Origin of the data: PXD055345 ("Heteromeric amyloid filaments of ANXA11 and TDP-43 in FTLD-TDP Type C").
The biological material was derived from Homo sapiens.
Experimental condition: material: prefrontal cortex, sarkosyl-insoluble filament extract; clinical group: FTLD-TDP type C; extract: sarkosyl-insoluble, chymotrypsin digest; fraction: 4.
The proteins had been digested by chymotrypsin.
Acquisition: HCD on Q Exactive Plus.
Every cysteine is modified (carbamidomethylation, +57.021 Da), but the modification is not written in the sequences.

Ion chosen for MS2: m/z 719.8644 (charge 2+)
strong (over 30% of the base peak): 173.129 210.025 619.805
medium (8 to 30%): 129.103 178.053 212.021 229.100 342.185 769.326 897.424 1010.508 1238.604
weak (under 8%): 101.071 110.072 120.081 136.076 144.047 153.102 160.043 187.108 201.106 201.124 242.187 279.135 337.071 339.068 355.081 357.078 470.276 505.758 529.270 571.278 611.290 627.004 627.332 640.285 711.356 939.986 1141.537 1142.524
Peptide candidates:
* TVPMLKEACRAY 0.99
Mods: only the fixed ones | Molecular formula: C62H103N17O18S2 | Intensity explained: 65% | Backbone bonds with an ion: 6 of 11 | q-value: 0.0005
Annotation:
mz,ion
619.805,y10++
173.129,a2
1238.604,y10
897.424,y7
229.100,PM internal
769.326,y6
1010.508,y8
342.185,PML internal
201.106,PM-CO internal
505.758,y8++
640.285,y5
201.124,b2
571.278,y9++
136.076,immonium Y
1141.537,y9
242.187,LK internal
711.356,precursor-NH3++
611.290,y10-NH3++
470.276,PMLK internal